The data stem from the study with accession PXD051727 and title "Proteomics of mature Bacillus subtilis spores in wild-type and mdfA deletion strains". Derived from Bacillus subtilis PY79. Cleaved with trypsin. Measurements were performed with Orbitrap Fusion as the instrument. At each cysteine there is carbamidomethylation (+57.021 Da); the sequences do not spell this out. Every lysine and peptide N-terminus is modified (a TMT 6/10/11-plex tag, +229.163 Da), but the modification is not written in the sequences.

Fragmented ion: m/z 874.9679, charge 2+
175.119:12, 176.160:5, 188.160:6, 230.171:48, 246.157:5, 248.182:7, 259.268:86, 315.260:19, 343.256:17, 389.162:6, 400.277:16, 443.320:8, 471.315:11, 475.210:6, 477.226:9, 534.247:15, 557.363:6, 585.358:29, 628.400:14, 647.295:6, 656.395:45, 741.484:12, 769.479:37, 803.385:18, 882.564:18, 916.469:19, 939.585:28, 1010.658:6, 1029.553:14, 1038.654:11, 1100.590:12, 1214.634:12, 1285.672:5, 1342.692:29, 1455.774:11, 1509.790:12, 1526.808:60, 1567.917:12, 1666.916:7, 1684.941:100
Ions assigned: 230.171 = cleaved tag | 656.395 = b5 | 769.479 = b6 | 585.358 = b4 | 1342.692 = y14-CH4SO | 939.585 = b8 | 916.469 = y9-CH4SO | 315.260 = a1 | 803.385 = y8-CH4SO | 882.564 = b7 | 343.256 = b1 | 400.277 = b2 | 628.400 = a5 | 1029.553 = y10-CH4SO | 1100.590 = y11-CH4SO | 1214.634 = y12-CH4SO | 741.484 = a6 | 175.119 = y1 | 471.315 = b3 | 1038.654 = b9 | 477.226 = y4 | 443.320 = a3 | 389.162 = y3-NH3 | 557.363 = a4 | 1010.658 = a9 | 647.295 = y6-CH4SO | 1285.672 = y13-CH4SO | 246.157 = y2
Candidates:
  LGANAILGVSM(+15.99)ACAR: 0.99
PTMs: oxidation on M11; Chemical formula: C70[13C]4H130N21[15N]O22S2; Explained intensity: 59%; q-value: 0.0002; Protein's organism: Bacillus subtilis; Precursor neutral mass: 1747.921 Da; Order not fixed by the main ion series: S10-M11, A12-C13